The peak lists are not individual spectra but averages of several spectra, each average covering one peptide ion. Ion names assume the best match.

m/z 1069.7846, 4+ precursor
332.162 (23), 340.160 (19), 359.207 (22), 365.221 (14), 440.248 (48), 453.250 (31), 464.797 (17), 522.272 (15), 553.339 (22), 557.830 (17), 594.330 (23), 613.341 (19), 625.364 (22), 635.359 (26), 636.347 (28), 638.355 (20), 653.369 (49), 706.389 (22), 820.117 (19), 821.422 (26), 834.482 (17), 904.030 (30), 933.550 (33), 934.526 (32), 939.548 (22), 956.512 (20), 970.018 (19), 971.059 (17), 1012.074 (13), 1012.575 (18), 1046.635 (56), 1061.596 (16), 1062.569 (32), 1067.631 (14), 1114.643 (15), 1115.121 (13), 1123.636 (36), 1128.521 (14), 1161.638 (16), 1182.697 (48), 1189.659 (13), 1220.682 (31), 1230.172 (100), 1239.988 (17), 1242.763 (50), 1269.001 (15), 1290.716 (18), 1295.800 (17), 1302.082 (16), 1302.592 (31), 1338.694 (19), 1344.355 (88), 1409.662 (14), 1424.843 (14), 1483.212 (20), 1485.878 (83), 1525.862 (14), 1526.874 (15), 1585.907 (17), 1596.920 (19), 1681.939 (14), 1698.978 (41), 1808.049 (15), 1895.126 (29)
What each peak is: {"y7++": 464.797, "y9 +AD": 1114.643, "y9++": 557.830, "y16++": 971.059, "y19++ +AFS": 1123.636, "y21+++ +PD": 820.117, "y32+++": 1239.988, "y33+++ +S": 1269.001, "y35+++ +PE": 1344.355, "b11": 1302.592, "y13-NH3": 1585.907, "y14-NH3": 1698.978, "y19-NH3++": 1115.121, "y21-H2O++": 1220.682, "int. FSP": 332.162}
Sequence: NMPESPEIFEQAMSNLPDAFSPQLLFLDADRNTLIRR (prob. 0.90)
Theoretical neutral mass: 4275.1093 Da; Matched intensity: 24%; Cleavages seen: 9 of 36; From protein: RNase adapter protein RapZ (rapZ, P0A894); Position in protein: 59-95; Taxon: Escherichia coli

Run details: Material from Escherichia coli was analysed. Fragmentation mode: HCD.